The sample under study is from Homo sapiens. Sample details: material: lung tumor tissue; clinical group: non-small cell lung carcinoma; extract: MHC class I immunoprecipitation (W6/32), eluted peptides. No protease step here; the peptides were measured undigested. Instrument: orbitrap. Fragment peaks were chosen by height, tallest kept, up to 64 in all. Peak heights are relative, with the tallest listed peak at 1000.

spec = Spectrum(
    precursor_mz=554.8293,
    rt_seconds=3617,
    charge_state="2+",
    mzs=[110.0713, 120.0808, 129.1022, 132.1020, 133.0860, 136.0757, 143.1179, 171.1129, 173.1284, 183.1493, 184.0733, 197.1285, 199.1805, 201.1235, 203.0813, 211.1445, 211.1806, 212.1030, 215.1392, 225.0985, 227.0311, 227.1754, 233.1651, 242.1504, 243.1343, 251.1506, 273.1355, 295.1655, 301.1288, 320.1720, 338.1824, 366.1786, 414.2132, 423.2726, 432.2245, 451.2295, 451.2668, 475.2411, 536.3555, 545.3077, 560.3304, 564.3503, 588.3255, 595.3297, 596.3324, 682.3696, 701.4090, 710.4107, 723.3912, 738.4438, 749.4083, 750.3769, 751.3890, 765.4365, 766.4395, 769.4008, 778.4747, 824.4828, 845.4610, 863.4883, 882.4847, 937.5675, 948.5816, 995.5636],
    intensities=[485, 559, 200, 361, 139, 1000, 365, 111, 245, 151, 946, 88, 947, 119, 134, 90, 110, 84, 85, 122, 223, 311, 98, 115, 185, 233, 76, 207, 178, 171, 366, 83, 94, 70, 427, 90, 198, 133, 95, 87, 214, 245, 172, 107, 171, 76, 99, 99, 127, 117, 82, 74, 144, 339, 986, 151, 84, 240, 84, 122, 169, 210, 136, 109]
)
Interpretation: ILLSHLHYL
Match probability: 99%
Mods: none
Molecular formula: C54H85N13O12
Theoretical neutral mass: 1107.6441 Da
Mass error: -0.0 ppm
Explained intensity: 41%
Backbone bonds with an ion: 8 of 8
Protein's organism: Homo sapiens
Neutral mass: 1107.644 Da
Fragment ions:
110.07: Imm-H
132.10: y(1)
136.08: Imm-Y
199.18: a(2)
227.18: b(2)
295.17: y(2)
320.17: int. LSH-H2O
338.18: int. LSH
414.21: y(3)-H2O
432.22: y(3)
451.27: int. LLSH
475.24: int. SHLH
536.36: a(5)
545.31: y(4)
564.35: b(5)
682.37: y(5)
751.39: y(6)-H2O
769.40: y(6)
882.48: y(7)
995.56: y(8)